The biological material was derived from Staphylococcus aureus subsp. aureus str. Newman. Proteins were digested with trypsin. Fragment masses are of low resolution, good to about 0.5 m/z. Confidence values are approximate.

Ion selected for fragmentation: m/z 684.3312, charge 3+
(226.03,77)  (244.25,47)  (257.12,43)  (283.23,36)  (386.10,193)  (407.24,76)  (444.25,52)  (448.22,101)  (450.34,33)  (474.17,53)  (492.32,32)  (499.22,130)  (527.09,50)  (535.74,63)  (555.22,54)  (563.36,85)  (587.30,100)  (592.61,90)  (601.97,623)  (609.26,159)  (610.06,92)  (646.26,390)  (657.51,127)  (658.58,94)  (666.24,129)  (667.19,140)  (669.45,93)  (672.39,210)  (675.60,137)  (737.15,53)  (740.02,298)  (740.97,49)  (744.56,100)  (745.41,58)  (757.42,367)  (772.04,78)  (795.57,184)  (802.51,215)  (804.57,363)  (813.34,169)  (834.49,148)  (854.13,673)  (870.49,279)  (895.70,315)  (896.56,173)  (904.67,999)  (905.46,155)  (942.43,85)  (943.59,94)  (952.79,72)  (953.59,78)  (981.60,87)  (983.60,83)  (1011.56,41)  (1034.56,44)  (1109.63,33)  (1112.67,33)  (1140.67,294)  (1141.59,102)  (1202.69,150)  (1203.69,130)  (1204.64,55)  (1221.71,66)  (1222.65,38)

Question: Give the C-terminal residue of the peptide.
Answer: It is lysine (K).

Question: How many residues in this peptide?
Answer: The peptide is 17 residues long.

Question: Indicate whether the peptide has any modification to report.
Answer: No reportable modification.

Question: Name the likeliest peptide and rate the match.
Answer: {"DKTVEFEPYEHIDGMIK": 0.99}

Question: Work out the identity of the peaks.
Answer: 904.67 = y15^2, 854.13 = y14^2, 601.97 = y10^2, 646.26 = y16^3, 804.57 = y13^2, 740.02 = y12^2, 802.51 = b13^2, 795.57 = y13-H2O^2 or y7-H2O, 813.34 = y7, 1202.69 = y10, 1203.69 = y10 isotope, 666.24 = y11^2, 657.51 = y11-H2O^2, 448.22 = y4, 942.43 = y8, 563.36 = y5, 226.03 = b2-H2O, 407.24 = y7^2, 444.25 = b4, 244.25 = b2, 1109.63 = b9

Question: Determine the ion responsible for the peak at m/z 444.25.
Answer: The peak at m/z 444.25 is the ion b4, which here means the first 4 residues (DKTV), charge 1+.